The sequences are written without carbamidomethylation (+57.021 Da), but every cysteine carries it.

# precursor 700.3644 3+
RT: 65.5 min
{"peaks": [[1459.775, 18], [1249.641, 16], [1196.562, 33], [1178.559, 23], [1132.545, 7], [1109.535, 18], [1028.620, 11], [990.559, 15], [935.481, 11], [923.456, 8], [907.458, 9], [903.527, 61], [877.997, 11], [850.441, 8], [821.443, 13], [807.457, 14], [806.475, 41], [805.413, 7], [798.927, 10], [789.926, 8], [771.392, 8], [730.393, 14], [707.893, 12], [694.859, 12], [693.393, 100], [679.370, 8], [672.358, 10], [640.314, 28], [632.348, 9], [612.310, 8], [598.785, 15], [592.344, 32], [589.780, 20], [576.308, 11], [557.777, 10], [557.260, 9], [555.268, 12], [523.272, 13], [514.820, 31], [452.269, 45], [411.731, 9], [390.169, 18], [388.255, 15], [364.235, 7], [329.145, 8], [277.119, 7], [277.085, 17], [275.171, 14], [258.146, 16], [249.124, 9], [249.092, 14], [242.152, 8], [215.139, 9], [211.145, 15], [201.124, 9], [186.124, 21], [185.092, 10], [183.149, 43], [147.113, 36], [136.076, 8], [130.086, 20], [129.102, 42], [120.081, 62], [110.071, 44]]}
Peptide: M(+15.99)ELLHPLGSDSPITGFLQK
Confidence in the match: high
Chemical formula: C94H151N23O29S
Share of listed intensity explained: 75%
Cleavages seen: 13 of 18
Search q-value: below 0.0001
Protein: Methylmalonyl-CoA epimerase, mitochondrial (Mcee, Q9D1I5)
Position in protein: 98-116
Taxon: Mus musculus
Order not shown by the fragments: M1-E2, P6-L7, G8-D10, G15-F16
Peak labels:
y1 147.113
y2 275.171
y3 388.255
y5 592.344
y6 693.393
y7 806.475
y8 903.527
y8++ 452.269
y9 990.559
y12 1249.641
y14 1459.775
y14++ 730.393
y15++ 798.927
b2 277.085
b3 390.169
b5 640.314
b7 850.441
b10 1109.535
b10++ 555.268
b11 1196.562
b11++ 598.785
y1-H2O 129.102
y1-NH3 130.086
y2-NH3 258.146
b11-H2O 1178.559
b11-H2O++ 589.780
a2 249.092
internal-PL-CO 183.149
internal-SP 185.092
internal-PL 211.145
internal-IT 215.139
internal-LQ 242.152
internal-LLH 364.235
internal-PLGSDS 557.260
H immonium 110.071
F immonium 120.081

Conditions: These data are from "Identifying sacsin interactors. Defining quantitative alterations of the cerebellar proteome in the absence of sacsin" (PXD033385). The study covers Homo sapiens and Mus musculus. Peptides were generated by digestion with trypsin. Fragmentation technique: HCD.